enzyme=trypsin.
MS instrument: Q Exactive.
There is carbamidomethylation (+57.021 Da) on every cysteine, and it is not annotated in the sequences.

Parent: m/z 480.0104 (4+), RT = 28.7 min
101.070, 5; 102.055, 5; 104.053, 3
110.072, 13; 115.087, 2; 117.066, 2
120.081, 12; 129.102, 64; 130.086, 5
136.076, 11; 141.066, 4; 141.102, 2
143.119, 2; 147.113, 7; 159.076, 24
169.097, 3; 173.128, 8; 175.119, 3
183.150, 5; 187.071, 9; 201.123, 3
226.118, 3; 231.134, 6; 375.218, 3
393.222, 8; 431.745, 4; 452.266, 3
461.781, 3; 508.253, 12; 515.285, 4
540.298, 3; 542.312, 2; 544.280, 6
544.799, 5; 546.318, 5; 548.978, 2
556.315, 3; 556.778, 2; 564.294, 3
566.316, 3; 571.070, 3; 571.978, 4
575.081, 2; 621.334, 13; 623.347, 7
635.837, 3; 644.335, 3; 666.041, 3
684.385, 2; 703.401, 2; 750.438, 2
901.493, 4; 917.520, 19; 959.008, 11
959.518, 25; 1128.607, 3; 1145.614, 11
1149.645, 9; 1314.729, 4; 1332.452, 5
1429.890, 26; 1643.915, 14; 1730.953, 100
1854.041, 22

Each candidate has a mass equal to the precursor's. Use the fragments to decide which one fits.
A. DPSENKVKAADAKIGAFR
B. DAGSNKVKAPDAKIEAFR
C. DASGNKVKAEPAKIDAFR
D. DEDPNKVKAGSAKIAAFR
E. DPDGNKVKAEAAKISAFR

The answer is C.

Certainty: 0.99
Ion assignments: y16 at 1730.953, a2 at 159.076, y8 at 917.520, y15 at 1643.915, y5 at 621.334, y4 at 508.253, F immonium at 120.081, precursor++ at 959.008, b2 at 187.071, y3 at 393.222, y11++ at 623.347, E immonium at 102.055, y17++ at 901.493, y1 at 175.119, y6++ at 375.218